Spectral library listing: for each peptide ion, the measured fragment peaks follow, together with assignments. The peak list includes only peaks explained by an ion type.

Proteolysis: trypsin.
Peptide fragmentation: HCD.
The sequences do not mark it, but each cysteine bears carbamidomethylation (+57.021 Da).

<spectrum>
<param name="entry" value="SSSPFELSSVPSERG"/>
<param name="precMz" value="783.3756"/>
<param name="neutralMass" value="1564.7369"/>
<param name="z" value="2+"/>
<mz>217.133 232.140 243.133 244.092 245.128 374.170 461.203 487.254 528.241 545.267 574.286 644.335 652.827 687.337 696.343 730.340 731.367 748.351 818.399 931.483 1042.514 1060.524 1207.593 1304.645</mz>
<intensity>15.23 4.24 4.47 4.96 12.34 25.56 10.03 14.16 6.77 94.09 9.91 17.03 24.91 7.60 6.00 5.54 35.74 4.73 100.00 60.30 4.28 44.82 19.73 19.17</intensity>
<ann>"int. PF-CO" "y2" "int. EL" "b3-H2O" "int. PF" "int. PFE" "int. SPFE" "int. PFEL" "y5-NH3" "y5" "int. PFELS" "y6" "y12++" "y13-H2O++" "y13++" "b7-H2O" "y7" "b7" "y8" "y9" "y10-H2O" "y10" "y11" "y12"</ann>
</spectrum>
Certainty: 99%

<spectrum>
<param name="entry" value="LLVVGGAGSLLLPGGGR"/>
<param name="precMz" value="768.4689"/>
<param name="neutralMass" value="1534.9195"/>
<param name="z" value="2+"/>
<mz>175.119 185.165 199.180 213.159 227.175 326.244 443.236 556.319 669.403 782.487 869.519 926.540 997.578 1054.599 1111.620 1210.688 1309.756</mz>
<intensity>6.40 8.60 15.87 5.11 51.56 33.18 71.83 23.56 22.20 13.65 12.08 40.82 14.23 32.06 100.00 47.92 10.01</intensity>
<ann>"y1" "int. LV-CO" "a2" "int. LV" "b2" "b3" "y5" "y6" "y7" "y8" "y9" "y10" "y11" "y12" "y13" "y14" "y15"</ann>
</spectrum>
Certainty: 99%